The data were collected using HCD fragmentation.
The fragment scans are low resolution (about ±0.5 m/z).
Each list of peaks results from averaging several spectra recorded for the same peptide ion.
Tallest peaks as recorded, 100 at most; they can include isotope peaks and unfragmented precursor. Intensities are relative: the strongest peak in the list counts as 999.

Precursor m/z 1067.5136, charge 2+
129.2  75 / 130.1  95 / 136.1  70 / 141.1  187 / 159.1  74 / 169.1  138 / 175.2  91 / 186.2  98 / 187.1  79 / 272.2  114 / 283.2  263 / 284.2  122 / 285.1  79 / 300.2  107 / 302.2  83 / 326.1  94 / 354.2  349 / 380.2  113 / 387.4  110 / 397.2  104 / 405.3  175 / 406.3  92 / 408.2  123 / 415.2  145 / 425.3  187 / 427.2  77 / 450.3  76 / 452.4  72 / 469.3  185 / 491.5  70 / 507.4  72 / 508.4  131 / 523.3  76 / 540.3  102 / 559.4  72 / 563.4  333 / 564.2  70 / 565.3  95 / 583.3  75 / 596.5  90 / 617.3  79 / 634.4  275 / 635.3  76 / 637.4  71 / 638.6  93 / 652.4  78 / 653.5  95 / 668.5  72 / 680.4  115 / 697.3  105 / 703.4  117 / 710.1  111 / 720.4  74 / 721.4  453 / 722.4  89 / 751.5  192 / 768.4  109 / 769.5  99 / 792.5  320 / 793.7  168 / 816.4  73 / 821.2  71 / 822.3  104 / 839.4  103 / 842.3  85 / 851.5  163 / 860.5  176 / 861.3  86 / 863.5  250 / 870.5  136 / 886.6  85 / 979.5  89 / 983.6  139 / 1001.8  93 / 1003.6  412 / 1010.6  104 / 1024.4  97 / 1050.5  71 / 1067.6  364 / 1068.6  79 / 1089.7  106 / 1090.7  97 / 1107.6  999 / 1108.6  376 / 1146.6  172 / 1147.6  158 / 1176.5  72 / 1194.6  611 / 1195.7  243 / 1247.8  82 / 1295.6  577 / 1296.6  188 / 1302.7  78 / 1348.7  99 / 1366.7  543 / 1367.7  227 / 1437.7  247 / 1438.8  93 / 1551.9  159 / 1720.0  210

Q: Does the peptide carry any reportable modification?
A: No, none to report.

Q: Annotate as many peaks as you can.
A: y1-H2O 129.2, y1-NH3 130.1, imm. W 159.1, a2 272.2, b2 300.2, a3 or y4-H2O 387.4, b3-H2O 397.2, y4 405.3, b3 415.2, y6 563.4, y6 M+1 564.2, b5-H2O 565.3, b5 583.3, y7-NH3 617.3, y7 634.4, y7 M+1 635.3, b6-NH3 680.4, b6 697.3, y8-H2O 703.4, y8 721.4, y8 M+1 722.4, b7-NH3 751.5, b7 768.4, y9 792.5, y9 M+1 793.7, b8 839.4, y19²⁺ 860.5, y10 863.5, y11 or b10-NH3 1010.6, y12-H2O 1089.7, y12 1107.6, y12 M+1 1108.6, y13-H2O 1176.5, y13 1194.6, y13 M+1 1195.7, y14 1295.6, y14 M+1 1296.6, y15 1366.7, y15 M+1 1367.7, y16 1437.7, y16 M+1 1438.8, y17 1551.9, y19 1720.0

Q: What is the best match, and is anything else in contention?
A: LWDPANAATSPFAASAGTSGNK
Estimated probability: 0.99

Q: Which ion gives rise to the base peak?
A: The ion observed at m/z 1107.6 is y12. It represents the last 12 residues (PFAASAGTSGNK), charge 1+.

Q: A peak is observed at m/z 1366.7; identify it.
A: That peak, m/z 1366.7, is y15: the last 15 residues (ATSPFAASAGTSGNK), charge 1+.

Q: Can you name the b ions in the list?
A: b2, b3, b5, b6, b7 and b8.